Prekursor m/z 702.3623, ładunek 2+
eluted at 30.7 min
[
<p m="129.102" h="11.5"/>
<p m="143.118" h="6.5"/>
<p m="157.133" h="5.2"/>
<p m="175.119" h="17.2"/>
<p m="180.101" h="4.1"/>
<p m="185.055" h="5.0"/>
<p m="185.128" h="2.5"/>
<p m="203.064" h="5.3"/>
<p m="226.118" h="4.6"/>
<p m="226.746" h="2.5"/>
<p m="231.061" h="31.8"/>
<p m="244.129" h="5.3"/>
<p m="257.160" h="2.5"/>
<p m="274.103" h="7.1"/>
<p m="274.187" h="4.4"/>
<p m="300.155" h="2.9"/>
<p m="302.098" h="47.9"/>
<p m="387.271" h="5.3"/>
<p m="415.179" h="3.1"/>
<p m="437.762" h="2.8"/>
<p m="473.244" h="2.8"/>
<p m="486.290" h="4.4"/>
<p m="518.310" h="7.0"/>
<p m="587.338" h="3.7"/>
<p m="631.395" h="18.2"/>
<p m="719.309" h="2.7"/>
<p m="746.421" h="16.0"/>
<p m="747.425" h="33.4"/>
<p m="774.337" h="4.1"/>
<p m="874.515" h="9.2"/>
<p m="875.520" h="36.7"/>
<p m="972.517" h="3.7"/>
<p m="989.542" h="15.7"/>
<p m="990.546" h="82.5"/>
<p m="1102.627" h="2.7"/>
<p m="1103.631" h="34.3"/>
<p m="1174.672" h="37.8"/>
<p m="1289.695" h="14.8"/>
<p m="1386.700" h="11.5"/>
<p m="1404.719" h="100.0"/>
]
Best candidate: DDALDKDLMLVR
Conf.: almost certain
PTMs: none
Formula: C59H102N16O21S
Calculated mass: 1402.7126 Da
Precursor mass error: -1.8 ppm
Explained intensity: 34%
Bond coverage: 10 of 11
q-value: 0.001
Order taken from the database: none
Peak identities:
[
<p m="129.102" h="11.5"/> [none]
<p m="143.118" h="6.5"/> [none]
<p m="157.133" h="5.2"/> [none]
<p m="175.119" h="17.2"/> [y1]
<p m="180.101" h="4.1"/> [none]
<p m="185.055" h="5.0"/> [none]
<p m="185.128" h="2.5"/> [none]
<p m="203.064" h="5.3"/> [a2]
<p m="226.118" h="4.6"/> [none]
<p m="226.746" h="2.5"/> [none]
<p m="231.061" h="31.8"/> [b2]
<p m="244.129" h="5.3"/> [none]
<p m="257.160" h="2.5"/> [y2-NH3]
<p m="274.103" h="7.1"/> [a3]
<p m="274.187" h="4.4"/> [y2]
<p m="300.155" h="2.9"/> [int DAL]
<p m="302.098" h="47.9"/> [b3]
<p m="387.271" h="5.3"/> [y3]
<p m="415.179" h="3.1"/> [b4]
<p m="437.762" h="2.8"/> [y7²⁺]
<p m="473.244" h="2.8"/> [int DLML]
<p m="486.290" h="4.4"/> [none]
<p m="518.310" h="7.0"/> [y4]
<p m="587.338" h="3.7"/> [y10²⁺]
<p m="631.395" h="18.2"/> [y5]
<p m="719.309" h="2.7"/> [none]
<p m="746.421" h="16.0"/> [y6]
<p m="747.425" h="33.4"/> [none]
<p m="774.337" h="4.1"/> [none]
<p m="874.515" h="9.2"/> [y7]
<p m="875.520" h="36.7"/> [none]
<p m="972.517" h="3.7"/> [y8-NH3]
<p m="989.542" h="15.7"/> [y8]
<p m="990.546" h="82.5"/> [none]
<p m="1102.627" h="2.7"/> [y9]
<p m="1103.631" h="34.3"/> [none]
<p m="1174.672" h="37.8"/> [none]
<p m="1289.695" h="14.8"/> [none]
<p m="1386.700" h="11.5"/> [none]
<p m="1404.719" h="100.0"/> [none]
]

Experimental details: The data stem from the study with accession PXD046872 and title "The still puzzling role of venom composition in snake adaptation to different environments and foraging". Conditions of this sample: material: venom (pooled per species); extract: in-solution tryptic digest (FASP); setting: wild-caught, Amazon rainforest. For digestion, trypsin was used. MS instrument: Orbitrap Exploris 480.